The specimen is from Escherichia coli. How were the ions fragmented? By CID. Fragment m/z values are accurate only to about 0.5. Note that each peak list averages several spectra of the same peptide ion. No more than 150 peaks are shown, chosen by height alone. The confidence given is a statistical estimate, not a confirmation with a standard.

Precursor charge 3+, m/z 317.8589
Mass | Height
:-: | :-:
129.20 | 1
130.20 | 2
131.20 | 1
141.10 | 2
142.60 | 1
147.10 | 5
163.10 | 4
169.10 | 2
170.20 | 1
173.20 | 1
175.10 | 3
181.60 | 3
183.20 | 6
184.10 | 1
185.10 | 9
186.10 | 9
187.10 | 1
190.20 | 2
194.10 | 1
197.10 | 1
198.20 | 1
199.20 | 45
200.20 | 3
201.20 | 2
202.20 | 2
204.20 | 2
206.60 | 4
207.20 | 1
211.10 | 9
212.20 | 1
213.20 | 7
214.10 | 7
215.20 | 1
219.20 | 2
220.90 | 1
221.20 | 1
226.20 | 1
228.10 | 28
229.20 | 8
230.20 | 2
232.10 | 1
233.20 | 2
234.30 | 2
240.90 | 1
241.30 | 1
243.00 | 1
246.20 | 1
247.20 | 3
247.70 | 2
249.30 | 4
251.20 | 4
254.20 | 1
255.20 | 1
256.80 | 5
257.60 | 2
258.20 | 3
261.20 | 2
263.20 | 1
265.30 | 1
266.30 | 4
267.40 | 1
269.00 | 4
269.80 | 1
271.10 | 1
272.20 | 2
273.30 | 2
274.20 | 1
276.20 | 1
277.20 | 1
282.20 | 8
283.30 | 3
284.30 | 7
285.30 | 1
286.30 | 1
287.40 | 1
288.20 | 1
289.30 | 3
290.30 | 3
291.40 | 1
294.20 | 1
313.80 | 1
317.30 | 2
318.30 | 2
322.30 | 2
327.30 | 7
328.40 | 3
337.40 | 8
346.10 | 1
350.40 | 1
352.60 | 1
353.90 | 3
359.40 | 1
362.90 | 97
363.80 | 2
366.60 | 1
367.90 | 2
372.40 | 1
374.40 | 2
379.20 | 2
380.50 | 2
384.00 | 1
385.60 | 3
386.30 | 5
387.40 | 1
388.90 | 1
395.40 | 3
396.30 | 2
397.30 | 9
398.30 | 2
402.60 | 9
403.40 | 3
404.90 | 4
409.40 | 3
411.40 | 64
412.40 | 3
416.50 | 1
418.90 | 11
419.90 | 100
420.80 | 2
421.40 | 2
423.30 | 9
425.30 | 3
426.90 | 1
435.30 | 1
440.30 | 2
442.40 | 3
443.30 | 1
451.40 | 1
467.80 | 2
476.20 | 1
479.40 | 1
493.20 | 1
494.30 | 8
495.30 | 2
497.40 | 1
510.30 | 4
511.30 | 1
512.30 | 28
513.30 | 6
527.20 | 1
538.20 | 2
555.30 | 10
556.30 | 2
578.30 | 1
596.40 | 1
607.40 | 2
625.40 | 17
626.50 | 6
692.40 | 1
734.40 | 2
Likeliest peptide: LNVIDLHK
Posterior probability: 99%
Modifications: none; Molecular formula: C43H74N12O12; Explained intensity: 52%; Bonds covered: 7 of 7; Protein's organism: Escherichia coli
Assignments:
147.10  y1
284.30  y2
397.30  y3
199.20  y3²⁺
512.30  y4
625.40  y5
362.90  y6²⁺
419.90  y7²⁺
228.10  b2
327.30  b3
555.30  b5
494.30  y4-H2O
211.10  b2-NH3
423.30  b4-NH3
398.30  y3 iso1
495.30  y4-H2O iso1
513.30  y4 iso1
556.30  b5 iso1
626.50  y5 iso1